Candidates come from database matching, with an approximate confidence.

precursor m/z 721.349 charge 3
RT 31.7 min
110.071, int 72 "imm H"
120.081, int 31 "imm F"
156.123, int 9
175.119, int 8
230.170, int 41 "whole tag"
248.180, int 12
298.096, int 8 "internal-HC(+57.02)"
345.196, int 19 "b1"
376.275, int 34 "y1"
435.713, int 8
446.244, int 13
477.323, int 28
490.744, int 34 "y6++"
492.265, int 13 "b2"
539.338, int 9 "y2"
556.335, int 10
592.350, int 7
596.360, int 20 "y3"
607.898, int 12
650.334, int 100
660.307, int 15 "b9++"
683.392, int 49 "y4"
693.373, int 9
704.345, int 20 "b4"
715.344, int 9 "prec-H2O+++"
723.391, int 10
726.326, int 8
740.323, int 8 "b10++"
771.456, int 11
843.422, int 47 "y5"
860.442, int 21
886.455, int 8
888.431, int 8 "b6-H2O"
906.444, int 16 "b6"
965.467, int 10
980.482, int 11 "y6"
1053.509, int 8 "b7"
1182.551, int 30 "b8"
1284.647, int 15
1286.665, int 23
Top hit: (+229.16)-DFPDTTFEHC(+57.02)SGYK(+229.16)
Confidence: 0.99
PTMs: a TMT 6/10/11-plex tag on the N-terminus, carbamidomethylation on C10 and a TMT 6/10/11-plex tag on K14; Calculated monoisotopic mass: 2161.0192 Da; Backbone bonds with an ion: 11 of 13; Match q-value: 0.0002

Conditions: The sample was obtained from Oceanidesulfovibrio marinus. Recorded for this sample: run type: fraction series; strain: CS1; material: cells. Protein digestion was performed with trypsin. Spectra were acquired by HCD fragmentation; the instrument was Q Exactive Plus.